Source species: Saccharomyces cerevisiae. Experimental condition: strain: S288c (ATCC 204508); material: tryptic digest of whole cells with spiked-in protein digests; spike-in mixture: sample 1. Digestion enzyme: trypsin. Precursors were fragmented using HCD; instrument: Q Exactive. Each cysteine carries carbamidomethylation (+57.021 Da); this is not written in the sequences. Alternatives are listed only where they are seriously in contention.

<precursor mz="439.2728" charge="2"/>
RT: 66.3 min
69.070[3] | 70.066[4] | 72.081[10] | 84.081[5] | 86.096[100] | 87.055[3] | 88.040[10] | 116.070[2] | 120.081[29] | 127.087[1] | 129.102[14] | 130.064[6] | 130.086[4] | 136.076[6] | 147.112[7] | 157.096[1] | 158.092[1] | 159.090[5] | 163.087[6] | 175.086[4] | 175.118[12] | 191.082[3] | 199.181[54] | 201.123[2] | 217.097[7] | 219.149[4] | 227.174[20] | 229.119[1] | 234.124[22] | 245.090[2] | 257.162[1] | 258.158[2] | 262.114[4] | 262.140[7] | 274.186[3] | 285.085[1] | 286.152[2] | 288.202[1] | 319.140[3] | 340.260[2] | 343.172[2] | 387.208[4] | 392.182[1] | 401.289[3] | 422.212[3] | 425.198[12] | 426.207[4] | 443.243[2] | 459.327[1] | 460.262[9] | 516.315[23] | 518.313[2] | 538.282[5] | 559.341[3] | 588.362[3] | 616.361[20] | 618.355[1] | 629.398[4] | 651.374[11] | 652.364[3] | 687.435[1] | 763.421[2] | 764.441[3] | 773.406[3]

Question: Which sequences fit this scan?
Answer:
1. ILLIYDK - very high, 99%

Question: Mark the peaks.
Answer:
84.081  imm(K-NH3)
86.096  imm(L/I)
88.040  imm(D)
129.102  y1-H2O
130.086  y1-NH3
136.076  imm(Y)
147.112  y1
199.181  a2
227.174  b2
262.140  y2
340.260  b3
392.182  int(IYD)
425.198  y3
538.282  y4
651.374  y5
764.441  y6

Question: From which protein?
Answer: rDNA transcriptional regulator POL5 (POL5, P39985), residues 200 to 206.

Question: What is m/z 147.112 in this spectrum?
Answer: The ion at m/z 147.112 is y1, corresponding to the last residue (K), charge 1+.